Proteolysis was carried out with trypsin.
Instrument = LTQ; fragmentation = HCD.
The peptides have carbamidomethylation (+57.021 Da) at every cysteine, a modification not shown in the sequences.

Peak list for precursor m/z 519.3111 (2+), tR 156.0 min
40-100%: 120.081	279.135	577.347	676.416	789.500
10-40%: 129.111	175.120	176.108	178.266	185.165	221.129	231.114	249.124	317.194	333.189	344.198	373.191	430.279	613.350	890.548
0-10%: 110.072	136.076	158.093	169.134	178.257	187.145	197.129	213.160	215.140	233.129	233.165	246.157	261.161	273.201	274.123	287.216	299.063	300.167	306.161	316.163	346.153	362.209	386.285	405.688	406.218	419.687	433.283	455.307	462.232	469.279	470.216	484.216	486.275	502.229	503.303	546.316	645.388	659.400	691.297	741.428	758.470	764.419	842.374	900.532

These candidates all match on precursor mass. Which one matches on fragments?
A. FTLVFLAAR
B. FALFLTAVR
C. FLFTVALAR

Answer: A, FTLVFLAAR. b and y ions with a match: 10 for A, 3 for B and 5 for C.

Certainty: 99%
Peaks accounted for:
mz,ion
175.120,y_1+ +R
246.157,y_2+ +A
317.194,y_3+ +A
430.279,y_4+ +L
577.347,y_5+ +F
676.416,y_6+ +V
789.500,y_7+ +L
890.548,y_8+ +T
249.124,b_2+ +FT
362.209,b_3+ +L
158.093,y_1-NH3+
300.167,y_3-NH3+
231.114,b_2-H2O+
344.198,b_3-H2O+
221.129,a_2+
185.165,int LV-CO
187.145,int TL-CO
197.129,int TL-H2O
213.160,int LV
215.140,int TL
233.165,int FL-CO
261.161,int FL
120.081,Imm-F